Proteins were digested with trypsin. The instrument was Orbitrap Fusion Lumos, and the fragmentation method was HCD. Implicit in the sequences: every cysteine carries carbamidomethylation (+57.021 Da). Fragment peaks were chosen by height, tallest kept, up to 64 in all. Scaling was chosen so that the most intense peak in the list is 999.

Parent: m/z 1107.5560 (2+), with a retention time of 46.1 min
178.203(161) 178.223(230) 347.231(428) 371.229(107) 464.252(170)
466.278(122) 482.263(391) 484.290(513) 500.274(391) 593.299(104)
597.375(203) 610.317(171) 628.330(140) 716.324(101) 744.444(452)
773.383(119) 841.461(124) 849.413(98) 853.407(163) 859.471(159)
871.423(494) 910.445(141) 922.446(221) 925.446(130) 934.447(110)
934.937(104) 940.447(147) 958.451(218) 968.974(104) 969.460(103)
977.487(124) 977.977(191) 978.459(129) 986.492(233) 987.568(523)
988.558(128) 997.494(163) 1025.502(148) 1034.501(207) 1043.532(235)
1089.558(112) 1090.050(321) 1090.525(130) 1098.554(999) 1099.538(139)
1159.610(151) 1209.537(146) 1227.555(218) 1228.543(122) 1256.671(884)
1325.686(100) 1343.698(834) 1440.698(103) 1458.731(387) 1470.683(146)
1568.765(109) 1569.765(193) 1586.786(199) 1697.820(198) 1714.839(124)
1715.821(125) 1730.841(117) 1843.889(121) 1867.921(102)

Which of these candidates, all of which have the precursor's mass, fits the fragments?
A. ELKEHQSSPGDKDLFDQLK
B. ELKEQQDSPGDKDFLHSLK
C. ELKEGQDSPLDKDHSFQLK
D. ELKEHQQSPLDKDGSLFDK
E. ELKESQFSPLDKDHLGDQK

Choice B, ELKEQQDSPGDKDFLHSLK. How many b and y ions does each candidate match? 8 for A, 26 for B, 8 for C, 7 for D and 8 for E.

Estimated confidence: 99%
Peaks accounted for: 347.23 y3, 484.29 y4, 597.38 y5, 744.44 y6, 859.47 y7, 987.57 y8, 1159.61 y10, 1256.67 y11, 1343.70 y12, 1458.73 y13, 1586.79 y14, 1714.84 y15, 1843.89 y16, 922.45 y16 2+, 986.49 y17 2+, 371.23 b3, 500.27 b4, 628.33 b5, 871.42 b7, 958.45 b8, 1227.56 b11, 1470.68 b13, 1730.84 b15, 934.45 b16 2+, 977.98 b17 2+, 1034.50 b18 2+, 466.28 y4-H2O, 841.46 y7-H2O, 1325.69 y12-H2O, 1568.77 y14-H2O, 1569.77 y14-NH3, 1697.82 y15-NH3, 849.41 y15-NH3 2+, 977.49 y17-H2O 2+, 482.26 b4-H2O, 610.32 b5-H2O, 853.41 b7-H2O, 940.45 b8-H2O, 1209.54 b11-H2O, 925.45 b16-H2O 2+, 969.46 b17-NH3 2+, 1025.50 b18-H2O 2+, 1098.55 precursor-H2O 2+